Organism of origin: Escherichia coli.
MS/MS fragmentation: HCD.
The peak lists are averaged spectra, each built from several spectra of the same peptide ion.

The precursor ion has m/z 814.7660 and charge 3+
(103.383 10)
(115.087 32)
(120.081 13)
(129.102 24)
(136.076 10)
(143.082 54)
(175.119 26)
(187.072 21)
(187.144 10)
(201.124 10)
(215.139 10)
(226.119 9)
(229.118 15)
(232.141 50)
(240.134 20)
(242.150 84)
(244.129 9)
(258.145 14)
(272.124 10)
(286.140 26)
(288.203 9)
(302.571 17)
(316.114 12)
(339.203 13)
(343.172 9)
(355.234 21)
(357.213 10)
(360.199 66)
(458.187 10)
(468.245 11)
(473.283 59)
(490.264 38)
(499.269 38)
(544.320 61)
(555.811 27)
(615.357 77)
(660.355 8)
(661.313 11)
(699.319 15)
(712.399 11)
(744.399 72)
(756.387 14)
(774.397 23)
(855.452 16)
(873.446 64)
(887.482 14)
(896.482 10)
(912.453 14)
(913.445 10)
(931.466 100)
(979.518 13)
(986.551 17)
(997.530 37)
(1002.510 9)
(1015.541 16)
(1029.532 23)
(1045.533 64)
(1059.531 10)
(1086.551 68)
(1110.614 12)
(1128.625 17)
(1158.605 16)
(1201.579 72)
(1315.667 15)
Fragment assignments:
- 175.119: y1
- 232.141: y2
- 360.199: y3
- 473.283: y4
- 544.320: y5
- 615.357: y6
- 744.399: y7
- 873.446: y8
- 1029.532: y10
- 1086.551: y11
- 1201.579: y12
- 143.082: b1
- 242.150: b2
- 355.234: b3
- 712.399: b6
- 1015.541: b9
- 1128.625: b10
- 343.172: y3-17
- 912.453: y9-18
- 913.445: y9-17
- 756.387: y15-17^2
- 896.482: b8-18
- 997.530: b9-18
- 499.269: b9-18^2
- 1110.614: b10-18
- 555.811: b10-18^2
- 115.087: a1
- 187.072: internal GE
- 187.144: internal TI-28
- 201.124: internal ID-28
- 215.139: internal TI
- 229.118: internal ID
- 244.129: internal KD
- 272.124: internal DGV
- 286.140: internal IDG
- 316.114: internal GEE
Candidate: (carb)-VVINKDTTTIIDGVGEEAAIQGR
Certainty: 0.99
Modifications: carbamylation on the N-terminus
Formula: C103H176N30O38
Monoisotopic mass: 2441.2762 Da
Matched intensity: 68%
Bonds covered: 17 of 22
Protein's organism: Escherichia coli
Order not shown by the fragments: N4-D6, V14-G15